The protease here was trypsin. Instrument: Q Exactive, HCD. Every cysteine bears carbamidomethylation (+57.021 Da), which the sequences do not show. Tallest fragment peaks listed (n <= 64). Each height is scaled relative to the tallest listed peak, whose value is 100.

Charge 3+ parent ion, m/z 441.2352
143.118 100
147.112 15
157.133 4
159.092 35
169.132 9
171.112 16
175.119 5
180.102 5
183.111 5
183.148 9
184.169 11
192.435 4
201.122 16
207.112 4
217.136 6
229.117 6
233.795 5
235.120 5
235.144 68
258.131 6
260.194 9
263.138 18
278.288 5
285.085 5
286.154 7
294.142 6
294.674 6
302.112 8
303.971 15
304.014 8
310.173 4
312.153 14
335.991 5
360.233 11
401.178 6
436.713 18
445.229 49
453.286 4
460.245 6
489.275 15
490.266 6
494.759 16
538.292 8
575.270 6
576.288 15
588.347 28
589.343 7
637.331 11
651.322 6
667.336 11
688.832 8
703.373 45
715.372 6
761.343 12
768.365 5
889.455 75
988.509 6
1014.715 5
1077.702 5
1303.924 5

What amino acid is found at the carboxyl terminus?
Lysine (K)

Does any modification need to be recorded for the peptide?
No, nothing to report.

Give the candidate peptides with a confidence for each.
GIYVWDVEGRK
Confidence: 0.99

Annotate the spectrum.
y1 = 147.112 | y3 = 360.233 | y4 = 489.275 | y5 = 588.347 | y5++ = 294.674 | y6 = 703.373 | y7 = 889.455 | y7++ = 445.229 | y8 = 988.509 | y8++ = 494.759 | y9++ = 576.288 | b2 = 171.112 | y7-NH3++ = 436.713 | a2 = 143.118 | internal-VE-CO = 201.122 | internal-VE = 229.117 | internal-YV-CO = 235.144 | internal-YV = 263.138 | internal-VW = 286.154 | internal-WD = 302.112 | internal-VWD = 401.178 | imm. W = 159.092